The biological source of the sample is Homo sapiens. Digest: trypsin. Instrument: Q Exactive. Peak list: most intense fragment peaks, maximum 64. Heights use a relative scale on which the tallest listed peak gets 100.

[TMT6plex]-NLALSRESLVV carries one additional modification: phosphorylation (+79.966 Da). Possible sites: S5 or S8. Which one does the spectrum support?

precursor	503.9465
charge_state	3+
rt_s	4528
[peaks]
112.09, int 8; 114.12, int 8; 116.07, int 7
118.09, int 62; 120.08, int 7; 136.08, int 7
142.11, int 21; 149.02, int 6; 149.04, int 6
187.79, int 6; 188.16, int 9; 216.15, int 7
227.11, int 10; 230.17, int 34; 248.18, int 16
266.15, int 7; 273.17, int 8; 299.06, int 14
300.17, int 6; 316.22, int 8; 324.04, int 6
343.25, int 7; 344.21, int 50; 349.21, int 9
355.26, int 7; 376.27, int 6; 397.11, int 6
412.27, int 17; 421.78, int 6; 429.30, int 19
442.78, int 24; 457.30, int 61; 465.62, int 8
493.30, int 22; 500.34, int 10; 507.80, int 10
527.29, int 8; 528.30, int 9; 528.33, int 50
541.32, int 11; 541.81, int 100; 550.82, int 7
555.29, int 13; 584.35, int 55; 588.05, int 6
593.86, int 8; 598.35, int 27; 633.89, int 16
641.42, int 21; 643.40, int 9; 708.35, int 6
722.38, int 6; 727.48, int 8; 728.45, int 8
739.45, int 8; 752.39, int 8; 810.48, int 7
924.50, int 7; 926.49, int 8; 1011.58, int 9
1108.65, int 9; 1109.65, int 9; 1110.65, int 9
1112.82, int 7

Modified at S8: [TMT6plex]-NLALSRES[Phospho]LVV. The ions b6²⁺ at 442.78 and b5 at 728.45 fit S8 and not S5.

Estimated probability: 0.99
Peak identities: y1 118.09; b1 344.21; b2 457.30; b3 528.33; b4 641.42; b5 728.45; b6²⁺ 442.78; y5-H3PO4 528.30; b8-H3PO4²⁺ 541.81; b9-H3PO4²⁺ 598.35; a1 316.22; a2 429.30; a3 500.34; immonium R-NH3 112.09; tag ion 230.17